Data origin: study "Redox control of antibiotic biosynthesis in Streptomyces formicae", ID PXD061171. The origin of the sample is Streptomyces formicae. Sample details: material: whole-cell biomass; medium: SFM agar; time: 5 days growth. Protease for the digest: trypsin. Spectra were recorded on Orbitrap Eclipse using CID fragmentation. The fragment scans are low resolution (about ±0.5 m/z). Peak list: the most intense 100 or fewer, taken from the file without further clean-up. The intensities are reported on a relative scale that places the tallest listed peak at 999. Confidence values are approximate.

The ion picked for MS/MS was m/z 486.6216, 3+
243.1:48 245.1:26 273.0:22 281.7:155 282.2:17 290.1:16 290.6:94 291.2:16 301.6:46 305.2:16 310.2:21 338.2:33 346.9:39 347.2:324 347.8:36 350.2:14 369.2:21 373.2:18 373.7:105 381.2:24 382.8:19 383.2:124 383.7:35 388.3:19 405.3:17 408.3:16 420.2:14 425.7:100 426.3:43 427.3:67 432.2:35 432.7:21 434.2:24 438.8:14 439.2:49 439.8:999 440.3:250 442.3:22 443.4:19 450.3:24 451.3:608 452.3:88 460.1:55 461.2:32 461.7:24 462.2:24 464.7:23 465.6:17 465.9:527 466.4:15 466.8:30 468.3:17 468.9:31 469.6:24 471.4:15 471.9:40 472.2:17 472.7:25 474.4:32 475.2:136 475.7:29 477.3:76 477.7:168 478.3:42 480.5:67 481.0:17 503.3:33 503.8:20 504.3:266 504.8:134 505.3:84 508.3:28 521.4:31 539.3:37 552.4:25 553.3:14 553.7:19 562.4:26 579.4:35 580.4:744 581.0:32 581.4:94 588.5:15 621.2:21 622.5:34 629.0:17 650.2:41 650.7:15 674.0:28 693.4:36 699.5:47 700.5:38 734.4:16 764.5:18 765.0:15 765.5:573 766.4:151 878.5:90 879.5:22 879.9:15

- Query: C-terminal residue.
  K, that is, lysine.

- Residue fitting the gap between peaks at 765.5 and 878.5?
  A residue mass of 113.1, that of leucine or isoleucine (L/I), matches the observed gap of 113.0.

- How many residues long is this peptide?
  It has 7 residues.

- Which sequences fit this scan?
  1. [TMTpro]-EAPYIEK[TMTpro], probability 99%

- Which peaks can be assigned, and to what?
  290.6,y2++
347.2,y3++
383.2,b4++
434.2,b1
439.8,b5++
451.3,y1
452.3,y1 iso1
477.7,y5++
504.8,b6++
562.4,y2-H2O
580.4,y2
693.4,y3
765.5,b4
766.4,b4 iso1
878.5,b5
879.5,b5 iso1